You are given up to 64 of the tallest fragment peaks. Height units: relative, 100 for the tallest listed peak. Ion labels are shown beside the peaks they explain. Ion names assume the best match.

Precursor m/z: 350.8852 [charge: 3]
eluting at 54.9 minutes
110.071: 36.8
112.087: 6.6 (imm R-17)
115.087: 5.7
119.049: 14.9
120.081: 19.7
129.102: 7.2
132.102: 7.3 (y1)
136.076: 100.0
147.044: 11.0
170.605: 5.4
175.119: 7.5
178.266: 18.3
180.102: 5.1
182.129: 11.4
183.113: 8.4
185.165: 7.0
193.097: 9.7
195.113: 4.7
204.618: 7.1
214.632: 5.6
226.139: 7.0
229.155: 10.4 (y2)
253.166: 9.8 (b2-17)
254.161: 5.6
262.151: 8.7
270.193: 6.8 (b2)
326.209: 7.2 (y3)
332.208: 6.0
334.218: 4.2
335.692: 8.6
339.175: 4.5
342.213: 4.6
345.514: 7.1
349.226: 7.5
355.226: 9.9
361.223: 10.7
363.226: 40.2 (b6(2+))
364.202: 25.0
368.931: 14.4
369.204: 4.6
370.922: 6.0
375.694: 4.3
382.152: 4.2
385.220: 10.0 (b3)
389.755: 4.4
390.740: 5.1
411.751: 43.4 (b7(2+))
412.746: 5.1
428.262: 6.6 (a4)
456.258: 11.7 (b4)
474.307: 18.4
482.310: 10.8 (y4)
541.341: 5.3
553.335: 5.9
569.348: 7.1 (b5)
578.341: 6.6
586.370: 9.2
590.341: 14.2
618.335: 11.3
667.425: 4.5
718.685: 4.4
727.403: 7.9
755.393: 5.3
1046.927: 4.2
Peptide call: IRDALRPPL
Confidence: 0.99
Theoretical neutral mass: 1049.6346 Da; Share of listed intensity explained: 25%; Cleavages seen: 7 of 8; Protein match: Cytoskeleton-associated protein 5 (CKAP5, Q14008); Protein positions: 195-203; Taxon: Homo sapiens; Observed mass: 1049.634 Da; Order taken from the database: I1-R2

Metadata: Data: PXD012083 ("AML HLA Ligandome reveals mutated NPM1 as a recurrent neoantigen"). The biological material was derived from Homo sapiens. Recorded for this sample: clinical group: acute myeloid leukemia; extract: HLA-bound peptides (immunoprecipitation). Proteolytic digestion was not part of the sample preparation. Note that fragmentation was by HCD.